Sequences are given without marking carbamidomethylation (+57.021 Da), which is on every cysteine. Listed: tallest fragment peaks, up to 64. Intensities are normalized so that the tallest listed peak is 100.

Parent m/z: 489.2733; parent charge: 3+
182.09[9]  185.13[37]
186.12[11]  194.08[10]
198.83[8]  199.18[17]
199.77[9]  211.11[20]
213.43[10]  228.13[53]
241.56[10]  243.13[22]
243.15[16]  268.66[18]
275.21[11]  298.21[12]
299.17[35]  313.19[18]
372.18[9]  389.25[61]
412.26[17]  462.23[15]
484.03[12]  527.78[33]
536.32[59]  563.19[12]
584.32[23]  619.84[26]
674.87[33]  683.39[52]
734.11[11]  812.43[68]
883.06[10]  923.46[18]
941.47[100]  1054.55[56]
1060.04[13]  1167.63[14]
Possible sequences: {"VQALIEEFFGGKK": "99%"}
PTMs: none; Elemental formula: C69H108N16O19; Calculated mass: 1464.7977 Da; Cleavages seen: 9 of 12
What each peak is:
ion	m/z
y8	941.47
y7	812.43
y4	389.25
y5	536.32
y9	1054.55
b2	228.13
y6	683.39
int. AL	185.13
b3	299.17
y12-H2O++	674.87
y9++	527.78
y11++	619.84
y10++	584.32
int. IE	243.13
b2-NH3	211.11
y5++	268.66
y8-H2O	923.46
int. QAL	313.19
b4	412.26
int. GGK	243.15
y8-H2O++	462.23
y10	1167.63
int. ALI	298.21
int. GK	186.12
y2	275.21
int. IEE	372.18

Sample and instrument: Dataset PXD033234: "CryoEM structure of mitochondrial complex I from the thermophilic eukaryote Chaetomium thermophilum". Material from Thermochaetoides thermophila was analysed. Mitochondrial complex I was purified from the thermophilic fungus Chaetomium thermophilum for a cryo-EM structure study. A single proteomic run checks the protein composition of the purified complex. Experimental condition: material: purified mitochondrial complex I. enzyme=trypsin. The instrument in this experiment was Orbitrap Fusion Lumos; ions were fragmented by HCD.